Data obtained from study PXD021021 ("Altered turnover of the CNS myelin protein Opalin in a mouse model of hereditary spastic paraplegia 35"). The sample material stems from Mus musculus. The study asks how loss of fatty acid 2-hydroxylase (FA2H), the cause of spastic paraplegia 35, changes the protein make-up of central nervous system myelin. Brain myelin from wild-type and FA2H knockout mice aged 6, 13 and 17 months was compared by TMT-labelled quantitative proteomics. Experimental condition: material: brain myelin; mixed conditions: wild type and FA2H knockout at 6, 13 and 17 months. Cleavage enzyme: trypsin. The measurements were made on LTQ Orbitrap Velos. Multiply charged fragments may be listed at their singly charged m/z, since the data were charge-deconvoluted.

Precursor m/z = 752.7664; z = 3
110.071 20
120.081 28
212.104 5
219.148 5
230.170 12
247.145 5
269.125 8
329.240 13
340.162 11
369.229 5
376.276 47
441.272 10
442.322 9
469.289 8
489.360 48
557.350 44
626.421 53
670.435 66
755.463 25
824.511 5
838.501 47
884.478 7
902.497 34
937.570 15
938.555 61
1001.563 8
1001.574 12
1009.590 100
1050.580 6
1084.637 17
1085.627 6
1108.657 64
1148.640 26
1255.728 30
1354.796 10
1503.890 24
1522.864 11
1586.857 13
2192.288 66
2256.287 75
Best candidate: (tmt)-VIDLPGGGAVFVM(ox)EHLK(tmt) (99%)
PTMs: a TMT 6/10/11-plex tag on the N-terminus, oxidation on M13 and a TMT 6/10/11-plex tag on K17 | Calculated monoisotopic mass: 2255.2754 Da | Mass error: +0.9 ppm | Explained intensity: 88% | From protein: Fructosamine-3-kinase (Fn3k, Q9ER35) | Protein's organism: Mus musculus | Measured neutral mass: 2255.277 Da
Peak assignments: 110.071 = H immonium; 120.081 = F immonium; 212.104 = internal PGG; 219.148 = internal VF-CO; 230.170 = cleaved tag; 247.145 = internal VF; 269.125 = internal PGGG; 329.240 = b1; 340.162 = internal PGGGA; 369.229 = y4-H2O++; 376.276 = y1; 442.322 = b2; 489.360 = y2; 557.350 = b3; 626.421 = y3; 670.435 = b4; 755.463 = y4; 824.511 = b6; 838.501 = y5-CH4SO; 884.478 = b15++; 902.497 = y5; 937.570 = y6-CH4SO; 938.555 = b8; 1001.563 = y6; 1009.590 = b9; 1084.637 = y7-CH4SO; 1108.657 = b10; 1148.640 = y7; 1255.728 = b11; 1354.796 = b12; 1522.864 = y13-CH4SO; 1586.857 = y13; 2256.287 = precursor